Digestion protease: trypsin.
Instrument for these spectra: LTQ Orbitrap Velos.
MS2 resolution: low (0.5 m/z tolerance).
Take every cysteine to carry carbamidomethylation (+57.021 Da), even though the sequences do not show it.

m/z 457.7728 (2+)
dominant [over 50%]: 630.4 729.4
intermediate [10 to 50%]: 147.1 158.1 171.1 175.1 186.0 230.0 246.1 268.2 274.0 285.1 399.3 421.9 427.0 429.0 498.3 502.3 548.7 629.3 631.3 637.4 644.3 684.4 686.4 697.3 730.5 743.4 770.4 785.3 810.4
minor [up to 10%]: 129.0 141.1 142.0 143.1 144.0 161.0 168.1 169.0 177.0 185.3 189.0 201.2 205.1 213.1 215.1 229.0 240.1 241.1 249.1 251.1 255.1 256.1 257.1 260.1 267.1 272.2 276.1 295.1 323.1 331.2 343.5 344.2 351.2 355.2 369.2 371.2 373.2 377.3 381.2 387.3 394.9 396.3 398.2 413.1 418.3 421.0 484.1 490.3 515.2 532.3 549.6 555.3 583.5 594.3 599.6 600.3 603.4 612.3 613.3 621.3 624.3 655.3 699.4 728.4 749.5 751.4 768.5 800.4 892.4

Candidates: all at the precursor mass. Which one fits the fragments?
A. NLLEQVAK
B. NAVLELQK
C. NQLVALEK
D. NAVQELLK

D
Count of matched b and y ions: 5 for A, 8 for B, 4 for C and 12 for D.

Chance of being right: 99%
Annotation:
m/z 147.1: y1
m/z 260.1: y2
m/z 373.2: y3
m/z 502.3: y4
m/z 630.4: y5
m/z 729.4: y6
m/z 800.4: y7
m/z 186.0: b2
m/z 285.1: b3
m/z 413.1: b4
m/z 655.3: b6
m/z 129.0: y1-H2O
m/z 355.2: y3-H2O
m/z 612.3: y5-H2O
m/z 168.1: b2-H2O
m/z 169.0: b2-NH3
m/z 267.1: b3-H2O
m/z 268.2: b3-NH3
m/z 751.4: b7-NH3
m/z 158.1: a2
m/z 257.1: a3
m/z 631.3: y5 13C
m/z 730.5: y6 13C